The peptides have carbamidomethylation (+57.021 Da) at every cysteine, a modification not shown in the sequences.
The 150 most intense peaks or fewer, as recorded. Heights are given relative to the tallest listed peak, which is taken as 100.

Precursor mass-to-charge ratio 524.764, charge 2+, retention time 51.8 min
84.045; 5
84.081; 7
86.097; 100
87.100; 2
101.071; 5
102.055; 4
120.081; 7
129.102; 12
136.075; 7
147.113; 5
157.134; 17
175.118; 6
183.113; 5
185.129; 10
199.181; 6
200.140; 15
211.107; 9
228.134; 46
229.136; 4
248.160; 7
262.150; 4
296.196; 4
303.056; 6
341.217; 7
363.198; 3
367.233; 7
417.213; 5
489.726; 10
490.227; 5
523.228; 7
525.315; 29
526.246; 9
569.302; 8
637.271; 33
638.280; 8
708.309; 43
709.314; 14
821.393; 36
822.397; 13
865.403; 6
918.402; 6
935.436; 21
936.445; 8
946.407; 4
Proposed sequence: INLANCTSR (0.99)
Modified residues: only the fixed ones
Elemental formula: C41H73N15O15S
Intensity explained: 70%
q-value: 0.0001
Protein match: Anillin (ANLN, Q9NQW6)
Protein positions: 1032-1040
Order not fixed by the main ion series: N5-C6
Fragment ions: y1 (175.118) | y2 (262.150) | y3 (363.198) | y5 (637.271) | y6 (708.309) | y7 (821.393) | y8 (935.436) | b2 (228.134) | b3 (341.217) | y8-NH3 (918.402) | b2-NH3 (211.107) | a2 (200.140) | internal LA-CO (157.134) | internal LA (185.129) | imm L/I (86.097) | imm L/I isotope (87.100) | b2 isotope (229.136) | y5 isotope (638.280) | y6 isotope (709.314) | y7 isotope (822.397) | y8 isotope (936.445)

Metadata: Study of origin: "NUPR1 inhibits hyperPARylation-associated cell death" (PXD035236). The biological source of the sample is Homo sapiens. Sample details: strain: MiaPaCa-2; material: cell lysate immunoprecipitate; genotype: Flag-NUPR1 overexpression; treatment: glucose starvation; time: 24 h; extract: anti-Flag immunoprecipitation. Enzymatic digestion was performed using trypsin. Tandem mass spectra were obtained on Q Exactive Plus by means of HCD fragmentation.